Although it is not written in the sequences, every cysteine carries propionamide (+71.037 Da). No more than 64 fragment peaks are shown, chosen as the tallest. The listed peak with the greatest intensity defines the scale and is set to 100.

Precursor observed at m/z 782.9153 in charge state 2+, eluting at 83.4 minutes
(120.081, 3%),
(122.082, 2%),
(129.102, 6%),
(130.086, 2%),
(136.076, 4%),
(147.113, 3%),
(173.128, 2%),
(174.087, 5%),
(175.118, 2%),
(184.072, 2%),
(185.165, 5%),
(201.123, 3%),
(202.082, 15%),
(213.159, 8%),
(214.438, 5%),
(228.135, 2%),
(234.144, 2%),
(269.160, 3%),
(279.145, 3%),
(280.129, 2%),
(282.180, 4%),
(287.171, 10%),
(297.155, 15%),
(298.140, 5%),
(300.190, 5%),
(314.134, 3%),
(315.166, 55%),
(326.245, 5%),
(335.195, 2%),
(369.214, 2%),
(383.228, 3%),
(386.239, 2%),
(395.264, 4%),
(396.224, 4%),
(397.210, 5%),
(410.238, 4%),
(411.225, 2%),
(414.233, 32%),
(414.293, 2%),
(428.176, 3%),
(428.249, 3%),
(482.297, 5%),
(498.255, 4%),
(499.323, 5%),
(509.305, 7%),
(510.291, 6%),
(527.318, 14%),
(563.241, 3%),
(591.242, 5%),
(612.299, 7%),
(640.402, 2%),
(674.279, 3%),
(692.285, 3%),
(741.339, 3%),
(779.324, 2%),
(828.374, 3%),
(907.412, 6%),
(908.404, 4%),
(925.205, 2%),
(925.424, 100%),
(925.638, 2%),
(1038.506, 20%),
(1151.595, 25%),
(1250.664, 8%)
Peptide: NSLVLIPSENYTSK (99%)
Formula: C69H113N17O24
Monoisotopic mass: 1563.8144 Da
Error: +1.0 ppm
Matched intensity: 88%
Backbone bonds with an ion: 12 of 13
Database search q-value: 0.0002
Neutral mass: 1563.816 Da
Matched peaks:
mz,ion
129.102,y1-H2O
130.086,y1-NH3
136.076,immonium Y
147.113,y1
173.128,int(SL-CO)
174.087,a2
184.072,b2-H2O
185.165,int(LV-CO)
201.123,int(SL)
202.082,b2
213.159,int(LV)
234.144,y2
282.180,int(SLV-H2O)
287.171,a3
297.155,b3-H2O
298.140,b3-NH3
300.190,int(SLV)
314.134,int(PSE)
315.166,b3
326.245,int(LVL)
335.195,y3
386.239,a4
396.224,b4-H2O
397.210,b4-NH3
414.233,b4
428.176,int(PSEN)
498.255,y4
499.323,a5
509.305,b5-H2O
510.291,b5-NH3
527.318,b5
591.242,int(PSENY)
612.299,y5
640.402,b6
692.285,int(PSENYT)
741.339,y6
828.374,y7
907.412,y8-H2O
908.404,y8-NH3
925.424,y8
1038.506,y9
1151.595,y10
1250.664,y11

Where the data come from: Viral lysates: SDS lysis, SDS-PAGE and in-gel trypsin digestion, 60 min gradient. Cells: SDS lysis, bead beating and sonication, S-Trap in-solution trypsin digestion, 120 min gradient. Nano-LC-MS/MS on Q Exactive Plus or HF, positive mode, data-dependent HCD. Conditions of this sample: method: Q Exactive HF. Digestion: trypsin. Fragmentation technique: HCD.